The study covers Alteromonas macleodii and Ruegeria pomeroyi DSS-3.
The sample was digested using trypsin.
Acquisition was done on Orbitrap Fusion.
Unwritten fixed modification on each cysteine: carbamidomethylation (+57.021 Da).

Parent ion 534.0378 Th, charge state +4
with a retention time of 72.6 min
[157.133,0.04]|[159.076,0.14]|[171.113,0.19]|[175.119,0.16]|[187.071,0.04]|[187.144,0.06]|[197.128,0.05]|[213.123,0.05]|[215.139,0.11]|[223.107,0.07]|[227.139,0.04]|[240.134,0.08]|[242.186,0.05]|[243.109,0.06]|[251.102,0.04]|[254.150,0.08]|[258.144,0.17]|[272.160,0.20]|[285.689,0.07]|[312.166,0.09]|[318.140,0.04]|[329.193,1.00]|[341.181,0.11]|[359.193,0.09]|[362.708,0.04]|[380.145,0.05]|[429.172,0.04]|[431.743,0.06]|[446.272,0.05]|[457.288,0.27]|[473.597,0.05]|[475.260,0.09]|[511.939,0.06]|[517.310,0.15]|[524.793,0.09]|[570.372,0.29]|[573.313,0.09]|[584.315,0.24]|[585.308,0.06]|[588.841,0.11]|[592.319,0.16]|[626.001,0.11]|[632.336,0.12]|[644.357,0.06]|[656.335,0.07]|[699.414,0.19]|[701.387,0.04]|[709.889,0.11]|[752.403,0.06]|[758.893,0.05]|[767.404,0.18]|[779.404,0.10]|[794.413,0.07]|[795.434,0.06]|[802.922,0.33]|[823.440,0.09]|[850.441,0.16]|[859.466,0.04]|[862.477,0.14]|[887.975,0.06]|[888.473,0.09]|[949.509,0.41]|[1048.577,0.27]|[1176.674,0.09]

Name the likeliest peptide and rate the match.
  SGLTGLADNQKVSYELKPGR (prob. 99%)

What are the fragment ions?
| m/z | ion |
|---|---|
| 159.076 | internal TG |
| 171.113 | internal GL |
| 175.119 | y1 |
| 187.071 | internal AD |
| 187.144 | internal LT-CO |
| 197.128 | internal LT-H2O |
| 215.139 | internal LT |
| 223.107 | internal SY-CO |
| 240.134 | b3-H2O |
| 242.186 | internal LK |
| 243.109 | internal NQ |
| 251.102 | internal SY |
| 254.150 | internal GLT-H2O |
| 258.144 | b3 |
| 272.160 | internal GLT |
| 285.689 | y5++ |
| 312.166 | y3-NH3 |
| 329.193 | y3 |
| 341.181 | b4-H2O |
| 359.193 | b4 |
| 380.145 | internal SYE |
| 429.172 | internal ADNQ |
| 431.743 | y7++ |
| 457.288 | y4 |
| 473.597 | y12+++ |
| 475.260 | y8++ |
| 511.939 | y13+++ |
| 524.793 | y9++ |
| 570.372 | y5 |
| 573.313 | y15+++ |
| 588.841 | y10++ |
| 592.319 | y16+++ |
| 626.001 | y17+++ |
| 644.357 | y11-NH3++ |
| 699.414 | y6 |
| 709.889 | y12++ |
| 758.893 | y13-NH3++ |
| 767.404 | y13++ |
| 794.413 | y14-NH3++ |
| 802.922 | y14++ |
| 859.466 | y15++ |
| 862.477 | y7 |
| 887.975 | y16++ |
| 888.473 | y16++ 13C |
| 949.509 | y8 |
| 1048.577 | y9 |
| 1176.674 | y10 |

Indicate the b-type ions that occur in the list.
b3 and b4.